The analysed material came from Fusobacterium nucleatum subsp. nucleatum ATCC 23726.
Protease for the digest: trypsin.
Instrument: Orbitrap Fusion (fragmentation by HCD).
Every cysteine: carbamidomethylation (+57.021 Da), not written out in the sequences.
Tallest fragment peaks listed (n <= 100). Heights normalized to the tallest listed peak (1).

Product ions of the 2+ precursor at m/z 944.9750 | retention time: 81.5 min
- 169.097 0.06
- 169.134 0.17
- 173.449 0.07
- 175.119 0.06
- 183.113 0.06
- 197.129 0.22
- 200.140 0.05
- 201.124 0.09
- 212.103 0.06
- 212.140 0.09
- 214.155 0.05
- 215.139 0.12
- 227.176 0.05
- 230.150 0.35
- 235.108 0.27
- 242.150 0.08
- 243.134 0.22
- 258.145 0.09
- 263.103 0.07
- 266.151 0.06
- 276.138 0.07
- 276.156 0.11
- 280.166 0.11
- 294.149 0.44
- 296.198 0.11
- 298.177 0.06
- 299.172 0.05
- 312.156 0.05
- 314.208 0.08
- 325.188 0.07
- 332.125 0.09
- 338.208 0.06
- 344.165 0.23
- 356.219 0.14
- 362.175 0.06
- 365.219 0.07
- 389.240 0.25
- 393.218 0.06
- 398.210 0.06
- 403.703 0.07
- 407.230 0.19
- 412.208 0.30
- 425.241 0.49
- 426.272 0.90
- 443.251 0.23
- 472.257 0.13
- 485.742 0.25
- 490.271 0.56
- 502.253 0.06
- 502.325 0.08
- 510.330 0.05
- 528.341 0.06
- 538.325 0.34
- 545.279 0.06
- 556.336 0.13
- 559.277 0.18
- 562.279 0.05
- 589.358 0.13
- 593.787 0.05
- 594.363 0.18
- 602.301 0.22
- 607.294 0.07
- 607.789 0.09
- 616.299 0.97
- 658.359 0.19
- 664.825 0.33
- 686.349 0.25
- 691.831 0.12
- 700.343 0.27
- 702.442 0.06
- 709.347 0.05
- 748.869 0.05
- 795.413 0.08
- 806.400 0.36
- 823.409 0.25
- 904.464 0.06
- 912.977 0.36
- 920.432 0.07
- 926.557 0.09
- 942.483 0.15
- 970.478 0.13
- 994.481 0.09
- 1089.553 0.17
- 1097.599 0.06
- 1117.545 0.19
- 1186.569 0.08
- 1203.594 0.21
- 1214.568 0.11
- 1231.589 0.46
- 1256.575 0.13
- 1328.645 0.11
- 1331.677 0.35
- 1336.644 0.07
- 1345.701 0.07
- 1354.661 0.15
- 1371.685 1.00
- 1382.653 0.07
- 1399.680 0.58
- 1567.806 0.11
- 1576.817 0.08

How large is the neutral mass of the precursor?
1887.935 Da, calculated as (m/z − 1.00728) × 2.

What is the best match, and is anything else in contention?
#1 RPMIGMHFFNPAPVM[Oxidation]K (confidence 0.99)

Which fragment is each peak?
230.150 y_2-CH4SO; 266.151 int. PAP; 276.138 y_2-H2O; 294.149 y_2; 344.165 int. PVM[Oxidation]; 365.219 int. PAPV; 393.218 y_3; 426.272 y_4-CH4SO; 472.257 y_4-H2O; 485.742 b_8^2+; 490.271 y_4; 559.277 b_9^2+; 593.787 y_10-NH3^2+; 594.363 y_6-CH4SO; 602.301 y_10^2+; 607.294 b_10-H2O^2+; 607.789 b_10-NH3^2+; 616.299 b_10^2+; 658.359 y_6; 664.825 b_11^2+; 686.349 b_6; 691.831 b_12-NH3^2+; 700.343 b_12^2+; 748.869 b_13^2+; 795.413 a_7; 823.409 b_7; 912.977 parent-CH4SO^2+; 942.483 a_8; 970.478 b_8; 1089.553 a_9; 1117.545 b_9; 1186.569 y_10-NH3; 1203.594 y_10; 1214.568 b_10-NH3; 1231.589 b_10; 1328.645 b_11; 1371.685 a_12; 1382.653 b_12-NH3; 1399.680 b_12

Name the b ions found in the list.
b6, b7, b8, b9, b10, b11, b12 and b13.